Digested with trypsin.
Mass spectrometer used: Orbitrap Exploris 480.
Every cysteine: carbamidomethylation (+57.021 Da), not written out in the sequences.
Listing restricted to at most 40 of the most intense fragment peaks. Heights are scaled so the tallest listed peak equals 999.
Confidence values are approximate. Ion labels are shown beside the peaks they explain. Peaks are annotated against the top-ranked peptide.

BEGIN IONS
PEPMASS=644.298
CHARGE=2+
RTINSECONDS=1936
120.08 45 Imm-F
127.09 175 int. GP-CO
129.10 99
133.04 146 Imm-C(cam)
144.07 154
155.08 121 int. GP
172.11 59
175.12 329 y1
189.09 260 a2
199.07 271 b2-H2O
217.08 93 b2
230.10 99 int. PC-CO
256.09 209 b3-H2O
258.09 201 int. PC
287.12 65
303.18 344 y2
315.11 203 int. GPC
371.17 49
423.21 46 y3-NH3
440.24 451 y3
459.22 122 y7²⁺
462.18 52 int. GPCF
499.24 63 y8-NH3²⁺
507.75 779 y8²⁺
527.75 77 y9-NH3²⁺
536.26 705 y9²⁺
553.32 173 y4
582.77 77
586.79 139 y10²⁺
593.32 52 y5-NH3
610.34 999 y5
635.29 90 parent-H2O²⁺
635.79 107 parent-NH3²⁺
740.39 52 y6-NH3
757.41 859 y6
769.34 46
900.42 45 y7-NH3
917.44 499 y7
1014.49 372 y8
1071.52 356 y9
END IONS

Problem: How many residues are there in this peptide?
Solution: It contains 11 residues.

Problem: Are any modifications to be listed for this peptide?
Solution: No modification to report.

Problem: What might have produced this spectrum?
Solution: DTGPCFGLHQR (very strong)

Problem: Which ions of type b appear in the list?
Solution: b2.

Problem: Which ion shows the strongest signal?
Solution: m/z 610.34 is assigned as y5, that is, the last 5 residues (GLHQR), charge 1+.